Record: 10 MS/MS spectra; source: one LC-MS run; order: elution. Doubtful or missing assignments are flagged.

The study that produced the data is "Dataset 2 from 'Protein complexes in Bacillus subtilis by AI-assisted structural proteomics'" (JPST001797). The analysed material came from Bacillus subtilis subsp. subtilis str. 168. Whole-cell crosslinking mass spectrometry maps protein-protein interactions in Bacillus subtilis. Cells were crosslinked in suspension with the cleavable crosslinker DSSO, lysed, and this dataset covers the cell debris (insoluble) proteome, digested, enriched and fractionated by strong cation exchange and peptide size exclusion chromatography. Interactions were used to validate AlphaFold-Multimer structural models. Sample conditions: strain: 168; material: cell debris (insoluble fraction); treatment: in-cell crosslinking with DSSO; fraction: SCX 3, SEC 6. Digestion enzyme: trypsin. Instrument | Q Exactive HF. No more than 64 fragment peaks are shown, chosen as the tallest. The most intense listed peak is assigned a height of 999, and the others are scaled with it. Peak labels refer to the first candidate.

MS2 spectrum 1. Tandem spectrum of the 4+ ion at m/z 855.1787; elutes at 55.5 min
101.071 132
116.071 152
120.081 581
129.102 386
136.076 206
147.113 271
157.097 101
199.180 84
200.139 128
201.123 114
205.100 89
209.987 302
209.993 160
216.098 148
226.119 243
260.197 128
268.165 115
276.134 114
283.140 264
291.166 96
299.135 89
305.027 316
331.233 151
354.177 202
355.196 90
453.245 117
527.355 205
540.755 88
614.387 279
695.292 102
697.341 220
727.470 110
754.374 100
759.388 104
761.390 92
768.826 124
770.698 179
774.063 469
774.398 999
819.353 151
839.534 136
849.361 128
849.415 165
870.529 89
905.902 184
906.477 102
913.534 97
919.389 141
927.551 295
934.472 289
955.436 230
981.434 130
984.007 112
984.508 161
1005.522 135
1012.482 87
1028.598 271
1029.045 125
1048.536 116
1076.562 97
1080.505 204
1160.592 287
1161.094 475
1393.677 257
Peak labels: 147.113 y1+ +K | 291.166 y3+ +SG | 754.374 y7+ | 1393.677 y13+ | 697.341 y13++ | 761.390 y14++ +K | 934.472 y17++ +FQA | 984.007 y18++ +V | 1160.592 y22++ | 774.063 y22+++ | 129.102 y1-H2O+ | 981.434 b10-H2O+ | 1080.505 b11-H2O+ | 205.100 a2+ | 283.140 PQG internal | 354.177 PQGA internal | 355.196 ASVP internal | 453.245 PQGAV internal | 101.071 Q immonium | 120.081 F immonium | 136.076 Y immonium | 774.398 y22+++ iso1 | 984.508 y18++ iso1 | 1161.094 y22++ iso1
ID: MTYSGSLTASVPQGAVFQAKPPGC[+71.0371]TITAYQSGK
Confidence in the match: 0.90
Next best: -

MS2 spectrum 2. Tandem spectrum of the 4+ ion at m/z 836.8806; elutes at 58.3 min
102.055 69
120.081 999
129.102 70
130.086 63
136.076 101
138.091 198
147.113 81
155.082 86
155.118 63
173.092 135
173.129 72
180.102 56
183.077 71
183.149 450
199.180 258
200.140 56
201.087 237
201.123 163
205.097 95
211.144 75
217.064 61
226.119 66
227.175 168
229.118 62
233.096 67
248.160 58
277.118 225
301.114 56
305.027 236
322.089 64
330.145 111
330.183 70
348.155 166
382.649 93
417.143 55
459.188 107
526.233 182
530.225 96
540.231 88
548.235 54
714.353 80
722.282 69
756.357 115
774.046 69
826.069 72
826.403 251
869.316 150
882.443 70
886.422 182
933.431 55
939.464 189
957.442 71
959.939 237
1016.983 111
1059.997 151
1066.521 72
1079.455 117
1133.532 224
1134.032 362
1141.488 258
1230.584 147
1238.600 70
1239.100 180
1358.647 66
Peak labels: 147.113 y1+ +K | 248.160 y2+ +T | 714.353 y7+ | 882.443 y9+ +PA | 939.464 y10+ +G | 1230.584 y12+ +YQ | 1358.647 y13+ +Q | 886.422 y17++ | 959.939 y18++ +M[+15.9949] | 1059.997 y20++ +SL | 1133.532 y21++ +F | 1238.600 y23++ +PI | 826.069 y23+++ | 201.087 b2+ +EA | 348.155 b3+ +F | 548.235 b5+ +EA | 722.282 b6+ +C[+71.0371] | 869.316 b7+ +M[+15.9949] | 1079.455 b9+ +PI | 129.102 y1-H2O+ | 130.086 y1-NH3+ | 183.077 b2-H2O+ | 330.145 b3-H2O+ | 459.188 b4-H2O+ | 530.225 b5-H2O+ | 102.055 a1+ | 173.092 a2+ | 155.082 GP internal | 173.129 SL-CO internal | 183.149 PI-CO internal | 201.123 SL internal | 211.144 PI internal | 226.119 GPA internal | 277.118 FE internal | 301.114 GEN internal | 322.089 C[+71.0371]M[+15.9949] internal | 120.081 F immonium | 136.076 Y immonium | 1134.032 y21++ iso1 | 1239.100 y23++ iso1
ID: EAFEAC[+71.0371]M[+15.9949]PIFSLM[+15.9949]GENIQYQGPAGSGQHTK
Confidence in the match: 0.90
Next best: -

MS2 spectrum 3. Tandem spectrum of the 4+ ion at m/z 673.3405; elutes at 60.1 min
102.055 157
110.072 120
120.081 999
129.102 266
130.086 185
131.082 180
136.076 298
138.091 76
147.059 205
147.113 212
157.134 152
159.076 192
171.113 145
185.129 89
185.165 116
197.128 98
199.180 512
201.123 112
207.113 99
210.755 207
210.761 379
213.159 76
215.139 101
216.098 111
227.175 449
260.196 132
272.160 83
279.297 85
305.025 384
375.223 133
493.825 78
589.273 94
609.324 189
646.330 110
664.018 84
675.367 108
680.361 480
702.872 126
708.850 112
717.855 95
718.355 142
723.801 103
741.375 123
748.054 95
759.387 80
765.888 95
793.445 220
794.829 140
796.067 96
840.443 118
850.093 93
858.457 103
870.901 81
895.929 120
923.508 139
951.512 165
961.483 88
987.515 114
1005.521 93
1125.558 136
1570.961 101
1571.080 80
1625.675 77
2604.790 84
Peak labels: 147.113 y1+ +K | 260.196 y2+ +L | 375.223 y3+ +D | 609.324 y5+ +YA | 680.361 y6+ +A | 793.445 y7+ +I | 951.512 y9+ +SA | 1125.558 y10+ +C[+71.0371] | 227.175 b2+ +IL | 923.508 b8+ | 129.102 y1-H2O+ | 130.086 y1-NH3+ | 717.855 b13-H2O++ | 199.180 a2+ | 131.082 SA-CO internal | 157.134 AI-CO internal | 159.076 SA internal | 185.129 AI internal | 197.128 TI-H2O internal | 215.139 TI internal | 272.160 SAI internal | 110.072 H immonium | 120.081 F immonium | 136.076 Y immonium | 718.355 b13-H2O++ iso1
ID: ILIFGHQNPDTDTIC[+71.0371]SAIAYADLK
Confidence in the match: 0.90
Next best: -

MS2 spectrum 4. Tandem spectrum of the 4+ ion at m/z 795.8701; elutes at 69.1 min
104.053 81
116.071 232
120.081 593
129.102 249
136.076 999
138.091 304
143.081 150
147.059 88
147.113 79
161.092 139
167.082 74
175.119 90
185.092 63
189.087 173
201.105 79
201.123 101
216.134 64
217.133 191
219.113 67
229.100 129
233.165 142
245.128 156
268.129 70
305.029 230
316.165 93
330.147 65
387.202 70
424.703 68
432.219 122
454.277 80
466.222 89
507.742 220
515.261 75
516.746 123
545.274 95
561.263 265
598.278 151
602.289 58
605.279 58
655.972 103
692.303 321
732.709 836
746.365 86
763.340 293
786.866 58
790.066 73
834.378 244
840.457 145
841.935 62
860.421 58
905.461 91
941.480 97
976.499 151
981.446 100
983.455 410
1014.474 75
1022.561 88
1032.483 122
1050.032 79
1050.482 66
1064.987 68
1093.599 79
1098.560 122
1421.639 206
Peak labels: 175.119 y1+ +R | 605.279 b5+ | 1050.482 b10+ | 1032.483 b10-H2O+ | 983.455 b18-H2O++ | 330.147 PMT internal | 545.274 PMTSK internal | 104.053 M immonium | 120.081 F immonium | 136.076 Y immonium
ID: IGC[+71.0371]M[+15.9949]IAATTTYPMTSKPEDVFAAM[+15.9949]ENER
Confidence in the match: 0.35
Next best: IGC[+71.0371]M[+15.9949]IAATTTYPM[+15.9949]TSKPEDVFAAMENER (0.20)

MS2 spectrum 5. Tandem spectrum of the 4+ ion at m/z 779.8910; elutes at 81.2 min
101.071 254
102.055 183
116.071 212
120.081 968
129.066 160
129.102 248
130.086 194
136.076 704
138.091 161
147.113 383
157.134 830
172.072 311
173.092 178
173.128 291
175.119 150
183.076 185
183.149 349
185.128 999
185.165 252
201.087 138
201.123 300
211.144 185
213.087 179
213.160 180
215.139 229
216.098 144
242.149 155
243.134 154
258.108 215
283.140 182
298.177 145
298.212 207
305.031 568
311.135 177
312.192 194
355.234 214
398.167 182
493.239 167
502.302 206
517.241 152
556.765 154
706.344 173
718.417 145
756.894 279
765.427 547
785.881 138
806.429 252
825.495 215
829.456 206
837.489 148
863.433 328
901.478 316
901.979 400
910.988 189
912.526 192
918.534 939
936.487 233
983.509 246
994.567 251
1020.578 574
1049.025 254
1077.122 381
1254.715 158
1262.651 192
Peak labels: 147.113 y1+ +K | 994.567 y9+ | 765.427 y14++ | 829.456 y15++ +Q | 910.988 y16++ +Y | 1049.025 y18++ +EM(ox) | 863.433 y22+++ | 201.087 b2+ +EA | 258.108 b3+ +G | 129.102 y1-H2O+ | 130.086 y1-NH3+ | 901.979 y16-H2O++ | 183.076 b2-H2O+ | 311.135 b4-H2O+ | 398.167 b5-H2O+ | 102.055 a1+ | 173.092 a2+ | 216.098 GAS internal | 101.071 Q immonium | 120.081 F immonium | 136.076 Y immonium
ID: EAGASLYSLQEM(ox)YQGFFLAPHVVSQSLK
Confidence in the match: 0.90
Next best: -
Molecular formula: C142H214N34O43S
Precursor error: +0.8 ppm
Matched intensity: 35%
Cleavages seen: 9 of 27

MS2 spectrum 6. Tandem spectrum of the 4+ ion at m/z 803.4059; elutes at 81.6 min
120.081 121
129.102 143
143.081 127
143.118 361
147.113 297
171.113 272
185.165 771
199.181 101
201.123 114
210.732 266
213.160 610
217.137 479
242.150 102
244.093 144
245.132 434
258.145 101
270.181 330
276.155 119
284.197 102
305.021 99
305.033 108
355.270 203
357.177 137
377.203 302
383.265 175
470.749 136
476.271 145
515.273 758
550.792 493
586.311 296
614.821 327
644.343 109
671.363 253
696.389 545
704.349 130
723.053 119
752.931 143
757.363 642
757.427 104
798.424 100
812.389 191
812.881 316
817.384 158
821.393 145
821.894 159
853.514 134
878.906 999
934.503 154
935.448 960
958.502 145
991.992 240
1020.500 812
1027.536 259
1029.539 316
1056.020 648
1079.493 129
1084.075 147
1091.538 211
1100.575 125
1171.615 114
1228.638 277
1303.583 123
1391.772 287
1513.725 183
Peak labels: 147.113 y1+ +K | 276.155 y2+ +E | 377.203 y3+ +T | 476.271 y4+ +V | 1079.493 y9+ | 1303.583 y11+ +SH | 1513.725 y13+ +PL | 757.363 y13++ | 821.393 y14++ +Q | 878.906 y15++ +D | 935.448 y16++ +L | 991.992 y17++ +I | 1020.500 y18++ +G | 1056.020 y19++ +A | 704.349 y19+++ | 1091.538 y20++ +A | 213.160 b2+ +VL | 270.181 b3+ +G | 383.265 b4+ +I | 644.343 b6+ +SC[+71.0371] | 757.427 b7+ +I | 958.502 b9+ +SN | 1029.539 b10+ +A | 1100.575 b11+ +A | 1171.615 b12+ +A | 1228.638 b13+ +G | 129.102 y1-H2O+ | 258.145 y2-H2O+ | 812.389 y14-H2O++ | 812.881 y14-NH3++ | 185.165 a2+ | 355.270 a4+ | 143.081 AA internal | 143.118 LG-CO internal | 171.113 LG internal | 201.123 IS internal | 242.150 AGI internal | 244.093 DQ internal | 284.197 LGI internal | 357.177 LDQ internal | 821.894 y14++ iso1
ID: VLGISC[+71.0371]ISNAAAGILDQPLSHDEVMEVTEK
Confidence in the match: 0.90
Next best: -

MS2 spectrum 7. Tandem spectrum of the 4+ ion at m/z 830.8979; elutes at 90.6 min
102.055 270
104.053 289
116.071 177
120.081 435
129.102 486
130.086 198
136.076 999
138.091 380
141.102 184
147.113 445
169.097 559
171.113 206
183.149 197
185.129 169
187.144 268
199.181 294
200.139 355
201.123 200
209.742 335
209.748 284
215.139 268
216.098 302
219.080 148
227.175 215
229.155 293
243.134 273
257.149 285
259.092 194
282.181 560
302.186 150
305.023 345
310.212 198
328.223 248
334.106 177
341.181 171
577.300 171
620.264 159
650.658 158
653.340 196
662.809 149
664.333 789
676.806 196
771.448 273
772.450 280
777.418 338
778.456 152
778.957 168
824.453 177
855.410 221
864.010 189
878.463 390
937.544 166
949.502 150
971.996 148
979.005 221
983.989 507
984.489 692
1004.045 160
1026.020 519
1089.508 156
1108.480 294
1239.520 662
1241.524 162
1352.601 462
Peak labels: 147.113 y1+ +K | 577.300 y5+ | 664.333 y6+ +S | 777.418 y7+ +I | 878.463 y8+ +T | 949.502 y9+ +A | 200.139 b2+ +AK | 1108.480 b10+ | 1239.520 b11+ +M | 620.264 b11++ | 1352.601 b12+ +I | 676.806 b12++ | 129.102 y1-H2O+ | 130.086 y1-NH3+ | 334.106 SDM internal | 102.055 E immonium | 104.053 M immonium | 136.076 Y immonium
ID: AKYEDGDTDLMIP(ox)AIVSDEEYATISDMAIK
Confidence in the match: 0.80
Next best: AKYEDGDTDLM(ox)IPAIVSDEEYATISDMAIK (0.10)

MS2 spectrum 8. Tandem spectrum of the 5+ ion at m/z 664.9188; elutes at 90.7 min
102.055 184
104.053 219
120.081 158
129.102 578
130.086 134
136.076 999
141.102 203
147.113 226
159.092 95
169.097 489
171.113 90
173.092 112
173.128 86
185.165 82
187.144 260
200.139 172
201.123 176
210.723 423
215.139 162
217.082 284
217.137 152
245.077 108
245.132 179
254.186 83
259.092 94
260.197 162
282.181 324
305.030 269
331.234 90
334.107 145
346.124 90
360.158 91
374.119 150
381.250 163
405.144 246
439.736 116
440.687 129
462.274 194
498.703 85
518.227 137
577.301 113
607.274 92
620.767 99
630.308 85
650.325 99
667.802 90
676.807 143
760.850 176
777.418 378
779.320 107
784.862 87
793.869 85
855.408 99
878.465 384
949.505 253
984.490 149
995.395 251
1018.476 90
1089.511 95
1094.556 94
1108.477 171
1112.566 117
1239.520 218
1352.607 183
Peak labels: 147.113 y1+ +K | 260.197 y2+ +I | 331.234 y3+ +A | 462.274 y4+ +M | 577.301 y5+ +D | 777.418 y7+ +IS | 878.465 y8+ +T | 439.736 y8++ | 949.505 y9+ +A | 1112.566 y10+ +Y | 200.139 b2+ +AK | 607.274 b5+ +YED | 779.320 b7+ +GD | 440.687 b8++ +T | 995.395 b9+ +D | 1108.477 b10+ +L | 1239.520 b11+ +M | 1352.607 b12+ +I | 676.807 b12++ | 129.102 y1-H2O+ | 130.086 y1-NH3+ | 1094.556 y10-H2O+ | 667.802 b12-H2O++ | 173.092 AT internal | 173.128 IS-CO internal | 187.144 TI-CO internal | 201.123 IS internal | 215.139 TI internal | 217.082 DT internal | 217.137 LM-CO internal | 245.077 ED internal | 245.132 LM internal | 259.092 EE internal | 334.107 SDM internal | 360.158 DLM internal | 374.119 DEE internal | 405.144 SDMA internal | 102.055 E immonium | 104.053 M immonium | 136.076 Y immonium
ID: AKYEDGDTDLMIP(ox)AIVSDEEYATISDMAIK
Confidence in the match: 0.50
Next best: AKYEDGDTDLM(ox)IPAIVSDEEYATISDMAIK (0.35)

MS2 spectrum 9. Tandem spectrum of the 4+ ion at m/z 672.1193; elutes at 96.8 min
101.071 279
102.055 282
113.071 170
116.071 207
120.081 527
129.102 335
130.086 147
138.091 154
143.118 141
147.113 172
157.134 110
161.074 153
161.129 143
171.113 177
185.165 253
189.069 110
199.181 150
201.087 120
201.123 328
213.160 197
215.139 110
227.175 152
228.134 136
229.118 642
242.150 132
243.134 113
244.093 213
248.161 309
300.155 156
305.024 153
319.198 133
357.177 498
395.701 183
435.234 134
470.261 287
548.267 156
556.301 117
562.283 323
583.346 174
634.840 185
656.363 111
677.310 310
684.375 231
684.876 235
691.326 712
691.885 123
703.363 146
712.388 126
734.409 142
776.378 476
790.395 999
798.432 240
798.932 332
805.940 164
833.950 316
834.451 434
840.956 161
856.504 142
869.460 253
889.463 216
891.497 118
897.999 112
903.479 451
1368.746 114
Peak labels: 147.113 y1+ +K | 869.460 y7+ | 435.234 y7++ | 856.504 b8+ | 129.102 y1-H2O+ | 130.086 y1-NH3+ | 120.081 F immonium
ID: LYRVPAGVVGVISPFNFPFFLSMK
Confidence in the match: 0.60
Next best: -

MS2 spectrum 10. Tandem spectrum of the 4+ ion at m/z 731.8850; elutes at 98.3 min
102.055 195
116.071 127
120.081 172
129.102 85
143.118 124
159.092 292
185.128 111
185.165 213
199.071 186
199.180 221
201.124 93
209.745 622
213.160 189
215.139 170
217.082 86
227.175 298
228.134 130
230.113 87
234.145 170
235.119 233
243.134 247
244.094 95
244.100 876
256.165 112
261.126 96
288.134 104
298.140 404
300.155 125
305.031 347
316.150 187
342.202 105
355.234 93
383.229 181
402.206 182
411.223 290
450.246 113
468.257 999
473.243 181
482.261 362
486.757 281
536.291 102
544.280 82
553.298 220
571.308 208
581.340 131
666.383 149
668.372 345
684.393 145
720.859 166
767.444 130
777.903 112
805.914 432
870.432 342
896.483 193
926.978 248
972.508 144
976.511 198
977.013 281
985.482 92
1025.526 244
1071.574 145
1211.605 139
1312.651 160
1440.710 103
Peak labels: none made
ID: no reliable match